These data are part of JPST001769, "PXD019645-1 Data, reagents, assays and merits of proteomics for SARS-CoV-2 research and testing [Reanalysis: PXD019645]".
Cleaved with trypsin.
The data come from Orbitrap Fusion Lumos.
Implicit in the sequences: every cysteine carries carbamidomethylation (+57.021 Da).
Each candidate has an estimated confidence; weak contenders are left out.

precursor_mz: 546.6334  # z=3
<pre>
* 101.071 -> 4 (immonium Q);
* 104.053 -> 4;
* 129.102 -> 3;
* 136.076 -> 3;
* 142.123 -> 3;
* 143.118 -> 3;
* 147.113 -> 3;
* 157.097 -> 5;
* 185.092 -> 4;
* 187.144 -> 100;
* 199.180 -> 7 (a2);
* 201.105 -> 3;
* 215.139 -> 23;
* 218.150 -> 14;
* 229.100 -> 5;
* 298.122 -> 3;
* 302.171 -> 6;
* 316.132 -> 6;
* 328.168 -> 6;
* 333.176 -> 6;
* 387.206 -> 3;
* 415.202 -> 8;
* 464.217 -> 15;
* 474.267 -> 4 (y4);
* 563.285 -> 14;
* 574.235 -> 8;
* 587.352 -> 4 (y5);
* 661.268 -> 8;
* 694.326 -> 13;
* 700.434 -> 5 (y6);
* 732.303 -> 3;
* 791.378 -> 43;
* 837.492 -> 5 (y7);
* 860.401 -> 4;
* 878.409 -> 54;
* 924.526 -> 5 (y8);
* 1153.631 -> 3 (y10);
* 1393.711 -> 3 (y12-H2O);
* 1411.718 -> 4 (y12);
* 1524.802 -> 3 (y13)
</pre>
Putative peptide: ILEETQSHLIAVER
P(correct): 0.90
Mods: none
Elemental formula: C71H120N20O24
Monoisotopic mass: 1636.8784 Da
Error: -0.0 ppm
Share of listed intensity explained: 12%
Cleavages seen: 8 of 13
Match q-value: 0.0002
Residues whose order the peaks leave open: T5-Q6, A11-R14